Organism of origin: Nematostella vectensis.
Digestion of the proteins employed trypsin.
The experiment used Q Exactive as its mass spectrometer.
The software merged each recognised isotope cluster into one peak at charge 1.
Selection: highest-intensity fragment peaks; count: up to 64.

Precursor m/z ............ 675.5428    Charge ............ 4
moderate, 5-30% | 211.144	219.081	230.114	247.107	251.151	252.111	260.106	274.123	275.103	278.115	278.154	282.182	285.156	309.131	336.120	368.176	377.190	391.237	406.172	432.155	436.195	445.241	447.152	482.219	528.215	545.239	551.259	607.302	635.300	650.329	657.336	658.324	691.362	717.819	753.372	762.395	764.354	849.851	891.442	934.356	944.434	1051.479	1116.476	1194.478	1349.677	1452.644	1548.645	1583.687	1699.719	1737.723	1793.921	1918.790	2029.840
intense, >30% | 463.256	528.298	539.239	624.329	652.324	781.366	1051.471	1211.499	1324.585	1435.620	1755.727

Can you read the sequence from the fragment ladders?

Charge 4+ and m/z 675.5428 put the neutral mass of the precursor at 2698.142 Da.

Series: y; read from: C-terminus; start: water plus a proton (19.018):
y2 278.154: +259.136 = a gap consistent with K + M
y3 391.237: +113.083 = L/I
y4 528.298: +137.061 = H
y5 691.362: +163.064 = Y
y6 762.395: +71.033 = A
y7 891.442: +129.047 = E
y8 1051.471: +160.029 = C(+57.02)
y9 1211.499: +160.028 = C(+57.02)
y10 1324.585: +113.086 = L/I
y11 1452.644: +128.059 = Q
y12 1583.687: +131.043 = M
y14 1755.727: +172.040 = a gap consistent with D + G
y15 1918.790: +163.063 = Y
From the end of the y ladder to the whole peptide (MH+): 780.36 = a gap, left open

The b ladder begins at 1.007 (a proton) and is read from the N-terminus:
b ion 368.176: +367.169 = a gap, left open
b ion 482.219: +114.043 = N
b ion 539.239: +57.020 = G
b ion 652.324: +113.085 = L/I
b ion 781.366: +129.042 = E
b ion 944.434: +163.068 = Y
b ion 1116.476: +172.042 = a gap consistent with D + G

Partial sequence: <gap 367.169>NGLEY<gap 172.042>MQLC[+57.0215]C[+57.0215]EAYHL<gap 259.136>. Each L may be isoleucine.

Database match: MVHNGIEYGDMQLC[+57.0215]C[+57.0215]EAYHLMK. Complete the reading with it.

367.169: MVH, 367.168 by calculation
172.042: GD, 172.048 by calculation
259.136: MK, 259.135 by calculation
The peptide's calculated mass is 2698.147 Da.

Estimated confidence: high
Labelled peaks: internal HL = 251.151 | internal HN = 252.111 | internal MQ = 260.106 | internal LC[+57.0215] = 274.123 | y2 = 278.154 | internal NGI = 285.156 | internal HNG = 309.131 | internal YGD = 336.120 | b3 = 368.176 | y3 = 391.237 | internal GDMQ = 432.155 | b4 = 482.219 | y4 = 528.298 | b5 = 539.239 | a6 = 624.329 | b6-NH3 = 635.300 | b6 = 652.324 | y5 = 691.362 | y11-H2O²⁺ = 717.819 | a7 = 753.372 | y6 = 762.395 | b7 = 781.366 | y13²⁺ = 849.851 | y7 = 891.442 | b8 = 944.434 | y8 = 1051.471 | b10 = 1116.476 | y9-NH3 = 1194.478 | y9 = 1211.499 | y10 = 1324.585 | y11-NH3 = 1435.620 | y11 = 1452.644 | y12 = 1583.687 | y14-H2O = 1737.723 | y14 = 1755.727 | y15 = 1918.790 | y16-H2O = 2029.840